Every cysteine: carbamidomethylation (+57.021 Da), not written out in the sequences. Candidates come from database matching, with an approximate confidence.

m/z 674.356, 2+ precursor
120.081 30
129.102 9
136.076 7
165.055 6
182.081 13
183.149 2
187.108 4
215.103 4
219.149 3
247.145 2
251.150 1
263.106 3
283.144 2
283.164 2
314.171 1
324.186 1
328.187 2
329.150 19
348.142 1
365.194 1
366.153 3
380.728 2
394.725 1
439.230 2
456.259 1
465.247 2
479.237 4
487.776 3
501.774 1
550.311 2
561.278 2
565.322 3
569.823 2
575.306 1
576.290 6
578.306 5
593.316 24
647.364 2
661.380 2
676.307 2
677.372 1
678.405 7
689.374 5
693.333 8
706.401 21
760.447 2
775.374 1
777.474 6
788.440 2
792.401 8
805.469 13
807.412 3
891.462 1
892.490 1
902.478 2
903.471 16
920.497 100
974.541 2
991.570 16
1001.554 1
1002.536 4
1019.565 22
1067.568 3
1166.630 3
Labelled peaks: y1+ = 182.081 | y2+ = 329.150 | b4+ = 456.259 | b5+ = 593.316 | b6+ = 706.401 | b7+ = 805.469 | b8+ = 920.497 | b9+ = 1019.565 | b10+ = 1166.630 | b4-NH3+ = 439.230 | b5-H2O+ = 575.306 | b5-NH3+ = 576.290 | b6-NH3+ = 689.374 | b7-NH3+ = 788.440 | b7-NH3++ = 394.725 | b8-H2O+ = 902.478 | b8-NH3+ = 903.471 | b9-H2O+ = 1001.554 | b9-NH3+ = 1002.536 | b9-NH3++ = 501.774 | a5+ = 565.322 | a6+ = 678.405 | a7+ = 777.474 | a9+ = 991.570 | int(VD-CO) = 187.108 | int(VD) = 215.103 | int(VF-CO) = 219.149 | int(VF) = 247.145 | int(HL) = 251.150 | int(VDV) = 314.171 | int(LVD) = 328.187 | int(NHL) = 365.194 | int(NNH) = 366.153 | int(HLVD) = 465.247 | int(NNHL) = 479.237 | immonium F = 120.081 | immonium Y = 136.076
Possible identities:
#1 KVNNHLVDVFY (near certain)
Modified residues: none
Elemental formula: C63H94N16O17
Theoretical neutral mass: 1346.6983 Da
Protein match: Nucleolin homolog 1 (nucl-1, O45181)
Location: 700-710
Protein's organism: Caenorhabditis elegans
Observed mass: 1346.697 Da
Stretches of unproven order: K1-N4

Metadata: The sample was taken from Caenorhabditis elegans. Sample conditions: strain: syp-4::ha(ie29); gfp::cosa-1(meIs8); genotype: HA-tagged SYP-4, GFP-tagged COSA-1; material: meiotic nuclei from germline; time: young adult (48 hours after L1); medium: peptone-enriched nematode growth medium with E. coli OP50; treatment: bait: anti-HA antibody (SYP-4::HA); extract: anti-HA immunoprecipitation, in-gel digestion. The digesting enzyme was chymotrypsin.